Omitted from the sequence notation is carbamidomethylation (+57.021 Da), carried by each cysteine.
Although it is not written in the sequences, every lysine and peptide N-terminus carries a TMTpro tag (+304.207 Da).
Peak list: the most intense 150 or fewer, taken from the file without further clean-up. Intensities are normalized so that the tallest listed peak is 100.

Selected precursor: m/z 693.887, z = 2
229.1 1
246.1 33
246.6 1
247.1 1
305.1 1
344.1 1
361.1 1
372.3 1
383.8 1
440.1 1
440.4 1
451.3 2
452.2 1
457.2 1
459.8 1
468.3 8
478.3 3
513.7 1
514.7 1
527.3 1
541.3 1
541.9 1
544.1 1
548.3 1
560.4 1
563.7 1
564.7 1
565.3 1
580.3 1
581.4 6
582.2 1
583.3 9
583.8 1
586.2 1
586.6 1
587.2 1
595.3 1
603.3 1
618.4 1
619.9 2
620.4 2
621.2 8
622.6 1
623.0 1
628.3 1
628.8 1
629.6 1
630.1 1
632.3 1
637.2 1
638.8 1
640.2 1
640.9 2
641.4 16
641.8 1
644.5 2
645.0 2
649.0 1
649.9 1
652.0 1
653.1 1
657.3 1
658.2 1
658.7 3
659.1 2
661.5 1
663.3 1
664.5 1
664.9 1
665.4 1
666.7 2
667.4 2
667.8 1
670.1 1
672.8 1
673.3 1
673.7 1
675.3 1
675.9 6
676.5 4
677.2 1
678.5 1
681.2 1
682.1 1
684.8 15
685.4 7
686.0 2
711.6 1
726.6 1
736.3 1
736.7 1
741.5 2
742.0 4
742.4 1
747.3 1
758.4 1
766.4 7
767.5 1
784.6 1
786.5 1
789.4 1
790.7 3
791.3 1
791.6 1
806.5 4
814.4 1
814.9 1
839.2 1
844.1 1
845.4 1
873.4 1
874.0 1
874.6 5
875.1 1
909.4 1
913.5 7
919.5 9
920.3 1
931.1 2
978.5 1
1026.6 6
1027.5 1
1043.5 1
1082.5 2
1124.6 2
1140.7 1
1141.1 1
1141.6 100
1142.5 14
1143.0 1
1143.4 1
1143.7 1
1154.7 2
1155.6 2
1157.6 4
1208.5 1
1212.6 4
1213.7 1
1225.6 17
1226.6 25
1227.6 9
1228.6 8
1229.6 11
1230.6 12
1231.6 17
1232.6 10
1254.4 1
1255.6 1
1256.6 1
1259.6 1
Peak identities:
* 246.1 = y2 +AR
* 621.2 = y5 +FLD
* 806.5 = y7 +NA
* 919.5 = y8 +L
* 468.3 = b1 +Y
* 581.4 = b2 +L
* 766.4 = b4 +NA
* 913.5 = b5 +F
* 1026.6 = b6 +L
* 1141.6 = b7 +D
* 1212.6 = b8 +A
* 451.3 = y8-H2O^2+
* 684.8 = parent-H2O^2+
* 767.5 = b4 isotope
* 920.3 = y8 isotope
* 1027.5 = b6 isotope
* 1142.5 = b7 isotope
* 1213.7 = b8 isotope
Possible sequences:
#1 YLNAFLDAR | near certain
Intensity explained: 44% | Source protein: Chitosanase (KY5_6563c, A0A291QIP2) | Position in protein: 228-236 | Taxon: Streptomyces formicae | Stretches of unproven order: N3-A4

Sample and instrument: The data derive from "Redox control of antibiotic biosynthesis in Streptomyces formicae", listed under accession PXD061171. The specimen is from Streptomyces formicae. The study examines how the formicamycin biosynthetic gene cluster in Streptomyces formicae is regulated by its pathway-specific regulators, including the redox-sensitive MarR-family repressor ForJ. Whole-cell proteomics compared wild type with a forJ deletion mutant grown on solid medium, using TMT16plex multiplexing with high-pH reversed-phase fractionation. Sample conditions: material: whole-cell biomass; medium: SFM agar; time: 5 days growth. The protease used was trypsin. Acquisition details: instrument Orbitrap Eclipse, fragmentation CID. Fragment tolerance: 0.5 m/z.